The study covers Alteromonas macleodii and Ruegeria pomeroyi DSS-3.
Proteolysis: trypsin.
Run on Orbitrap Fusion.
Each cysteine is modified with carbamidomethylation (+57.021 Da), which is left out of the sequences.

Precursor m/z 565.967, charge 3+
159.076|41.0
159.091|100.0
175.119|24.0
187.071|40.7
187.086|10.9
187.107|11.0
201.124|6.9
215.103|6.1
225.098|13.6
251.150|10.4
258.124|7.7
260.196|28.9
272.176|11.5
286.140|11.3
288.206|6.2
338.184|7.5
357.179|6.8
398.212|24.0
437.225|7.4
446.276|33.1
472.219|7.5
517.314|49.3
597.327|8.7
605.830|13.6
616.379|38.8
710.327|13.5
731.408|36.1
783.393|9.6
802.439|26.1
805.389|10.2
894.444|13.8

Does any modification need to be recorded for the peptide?
No, none.

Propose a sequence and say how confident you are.
ADWLHSLAADVAWLK [0.99]

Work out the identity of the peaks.
159.076 (a2) | 159.091 (imm. W) | 187.071 (b2) | 187.107 (internal DV-CO) | 201.124 (internal SL) | 215.103 (internal DV) | 225.098 (internal HS) | 251.150 (internal LH) | 258.124 (internal AW) | 260.196 (y2) | 286.140 (internal ADV) | 338.184 (internal LHS) | 357.179 (internal AADV) | 437.225 (internal WLH) | 446.276 (y3) | 472.219 (internal DVAW) | 517.314 (y4) | 597.327 (y11-NH3++) | 605.830 (y11++) | 616.379 (y5) | 710.327 (b6) | 731.408 (y6) | 802.439 (y7) | 805.389 (b7-H2O) | 894.444 (b8)

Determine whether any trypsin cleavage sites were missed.
None present.

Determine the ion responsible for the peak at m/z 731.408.
The peak at m/z 731.408 belongs to y6, i.e. the last 6 residues (DVAWLK), charge 1+.